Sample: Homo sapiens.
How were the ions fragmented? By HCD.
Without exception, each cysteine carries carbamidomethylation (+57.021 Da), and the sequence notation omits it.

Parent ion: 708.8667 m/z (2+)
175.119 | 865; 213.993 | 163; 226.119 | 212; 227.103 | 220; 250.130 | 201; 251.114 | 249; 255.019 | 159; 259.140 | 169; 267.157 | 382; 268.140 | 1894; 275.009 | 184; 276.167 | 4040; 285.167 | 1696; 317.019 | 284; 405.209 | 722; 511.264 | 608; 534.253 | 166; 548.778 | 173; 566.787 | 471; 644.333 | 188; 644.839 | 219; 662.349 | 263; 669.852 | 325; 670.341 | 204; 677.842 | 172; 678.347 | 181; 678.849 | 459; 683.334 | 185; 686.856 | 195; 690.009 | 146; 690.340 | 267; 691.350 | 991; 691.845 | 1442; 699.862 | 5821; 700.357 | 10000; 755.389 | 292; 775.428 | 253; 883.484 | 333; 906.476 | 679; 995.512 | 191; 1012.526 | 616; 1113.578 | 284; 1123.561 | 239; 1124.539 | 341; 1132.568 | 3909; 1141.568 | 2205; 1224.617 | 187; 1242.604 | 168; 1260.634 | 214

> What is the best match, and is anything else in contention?
  QRPEMLKEETR	99%

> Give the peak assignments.
y1: 175.119
internal-PE: 227.103
y2-NH3: 259.140
b2-H2O: 267.157
b2-NH3: 268.140
y2: 276.167
b2: 285.167
y3: 405.209
b4: 511.264
y4: 534.253
y9++: 566.787
y5-H2O: 644.333
y10++: 644.839
y5: 662.349
p-H2O++: 699.862
p-NH3++: 700.357
b6: 755.389
y6: 775.428
b7: 883.484
y7: 906.476
b8: 1012.526
a9: 1113.578
b9-H2O: 1123.561
b9-NH3: 1124.539
y9: 1132.568
b9: 1141.568

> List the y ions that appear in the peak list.
y1, y2, y3, y4, y5, y6, y7, y9 and y10.